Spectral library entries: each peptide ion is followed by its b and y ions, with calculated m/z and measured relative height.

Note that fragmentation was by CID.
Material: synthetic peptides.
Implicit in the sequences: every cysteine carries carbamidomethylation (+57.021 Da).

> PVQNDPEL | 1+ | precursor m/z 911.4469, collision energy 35
[325.187, 80] = b3
[358.197, 170] = y3
[439.230, 70] = b4
[473.224, 20] = y4
[554.257, 999] = b5
[587.267, 30] = y5
[651.310, 20] = b6
[715.326, 90] = y6
[780.352, 180] = b7
[814.394, 10] = y7

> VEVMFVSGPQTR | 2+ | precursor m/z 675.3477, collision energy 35
[229.118, 90] = b2
[276.167, 20] = y2
[328.187, 130] = b3
[446.238, 30] = y8^2
[459.227, 70] = b4
[501.278, 360] = y4
[511.758, 10] = y9^2
[558.299, 999] = y5
[561.292, 180] = y10^2
[606.296, 270] = b5
[625.814, 20] = y11^2
[645.331, 939] = y6
[705.364, 400] = b6
[744.400, 330] = y7
[792.396, 420] = b7
[849.417, 180] = b8
[891.468, 320] = y8
[946.470, 10] = b9
[1022.509, 210] = y9
[1074.529, 30] = b10
[1121.577, 120] = y10
[1175.577, 20] = b11

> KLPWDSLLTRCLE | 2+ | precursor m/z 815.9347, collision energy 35
[242.186, 20] = b2
[421.175, 30] = y3
[577.276, 100] = y4
[605.851, 20] = b10^2
[640.345, 210] = b5
[646.819, 10] = y10^2
[678.324, 210] = y5
[685.866, 110] = b11^2
[695.345, 999] = y11^2
[727.377, 20] = b6
[742.408, 350] = b12^2
[751.887, 340] = y12^2
[791.408, 180] = y6
[840.461, 30] = b7
[904.492, 50] = y7
[953.545, 50] = b8
[991.524, 460] = y8
[1054.593, 30] = b9
[1106.551, 190] = y9
[1210.694, 40] = b10
[1292.630, 60] = y10
[1389.683, 579] = y11
[1502.767, 40] = y12

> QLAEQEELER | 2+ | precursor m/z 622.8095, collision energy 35
[175.119, 10] = y1
[242.150, 120] = b2
[304.162, 430] = y2
[313.187, 80] = b3
[402.198, 50] = y6^2
[417.246, 539] = y3
[442.230, 100] = b4
[466.720, 160] = y7^2
[502.238, 360] = y8^2
[546.288, 519] = y4
[558.780, 50] = y9^2
[570.288, 50] = b5
[675.331, 839] = y5
[699.331, 50] = b6
[803.389, 999] = y6
[828.373, 40] = b7
[932.432, 320] = y7
[941.457, 60] = b8
[1003.469, 689] = y8
[1070.500, 50] = b9
[1116.553, 10] = y9

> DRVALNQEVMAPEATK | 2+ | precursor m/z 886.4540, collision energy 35
[272.135, 10] = b2
[319.198, 80] = y3
[442.241, 20] = b4
[448.240, 10] = y4
[513.272, 20] = b9^2
[545.293, 410] = y5
[555.325, 40] = b5
[616.330, 160] = y6
[669.368, 30] = b6
[727.359, 20] = b13^2
[747.371, 140] = y7
[762.877, 20] = b14^2
[797.426, 50] = b7
[813.401, 20] = b15^2
[828.941, 829] = y15^2
[846.439, 120] = y8
[926.469, 170] = b8
[975.482, 40] = y9
[1025.537, 220] = b9
[1103.540, 20] = y10
[1156.578, 340] = b10
[1217.583, 50] = y11
[1227.615, 999] = b11
[1324.668, 20] = b12
[1330.667, 30] = y12
[1401.704, 30] = y13
[1453.710, 150] = b13
[1500.773, 30] = y14
[1524.748, 110] = b14
[1625.795, 70] = b15

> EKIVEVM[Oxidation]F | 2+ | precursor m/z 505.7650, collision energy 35
[166.086, 290] = y1
[258.145, 40] = b2
[313.122, 999] = y2
[371.229, 60] = b3
[412.190, 529] = y3
[423.225, 310] = b7^2
[441.244, 20] = y7^2
[470.297, 400] = b4
[541.233, 490] = y4
[599.340, 210] = b5
[640.301, 140] = y5
[698.408, 310] = b6
[753.385, 170] = y6
[845.444, 350] = b7

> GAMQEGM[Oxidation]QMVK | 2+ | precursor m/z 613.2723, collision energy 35
[260.106, 182] = b3
[377.222, 91] = y3
[483.723, 272] = y8^2
[505.280, 182] = y4
[517.208, 454] = b5
[549.243, 999] = y9^2
[709.337, 818] = y6
[838.380, 636] = y7
[966.438, 182] = y8
[980.363, 182] = b9
[1079.432, 636] = b10

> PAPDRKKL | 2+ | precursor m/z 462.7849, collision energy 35
[169.097, 200] = b2
[260.197, 80] = y2
[272.700, 20] = y4^2
[378.740, 999] = y6^2
[381.177, 70] = b4
[388.292, 130] = y3
[397.238, 500] = b7^2
[414.259, 190] = y7^2
[537.278, 20] = b5
[544.393, 130] = y4
[659.420, 20] = y5
[665.373, 140] = b6
[756.473, 739] = y6
[827.510, 30] = y7

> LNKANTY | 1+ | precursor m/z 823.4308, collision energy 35
[356.229, 200] = b3
[397.172, 90] = y3
[427.266, 400] = b4
[541.309, 500] = b5
[596.304, 549] = y5
[642.357, 999] = b6
[710.347, 60] = y6